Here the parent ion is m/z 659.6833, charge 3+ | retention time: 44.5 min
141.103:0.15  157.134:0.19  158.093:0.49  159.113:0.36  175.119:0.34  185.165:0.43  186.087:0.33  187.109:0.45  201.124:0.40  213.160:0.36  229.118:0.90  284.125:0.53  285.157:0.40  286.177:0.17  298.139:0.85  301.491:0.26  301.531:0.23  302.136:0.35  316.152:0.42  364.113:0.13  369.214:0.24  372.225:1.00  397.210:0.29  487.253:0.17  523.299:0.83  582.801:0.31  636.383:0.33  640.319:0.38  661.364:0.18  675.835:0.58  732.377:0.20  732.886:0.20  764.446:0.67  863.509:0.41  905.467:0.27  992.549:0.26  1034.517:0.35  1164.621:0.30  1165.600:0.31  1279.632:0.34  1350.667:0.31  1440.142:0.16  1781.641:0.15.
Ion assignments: y1-NH3+ at 158.093 | int(SV-CO) at 159.113 | y1+ at 175.119 | int(VL-CO) at 185.165 | int(SV) at 187.109 | a2+ at 201.124 | int(VL) at 213.160 | b2+ at 229.118 | int(DSV-H2O) at 284.125 | int(SVV) at 286.177 | b3-H2O+ at 298.139 | int(DSV) at 302.136 | b3+ at 316.152 | b4-H2O+ at 397.210 | y4+ at 523.299 | y10++ at 582.801 | y5+ at 636.383 | y11++ at 640.319 | y12++ at 675.835 | y13++ at 732.377 | y6+ at 764.446 | y7+ at 863.509 | y8+ at 992.549 | y11+ at 1279.632 | y12+ at 1350.667
Peptide call: IDSVVLAN(+0.98)GDEVQIGKYR - 0.99
Chemical formula: C86H141N23O30; Precursor mass error: +3.3 ppm; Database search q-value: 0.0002; Taxon: Streptomyces peucetius; Neutral mass: 1976.028 Da

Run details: Origin (species): Streptomyces peucetius subsp. caesius. Proteins were subjected to digestion with trypsin. Instrument: Q Exactive HF, HCD.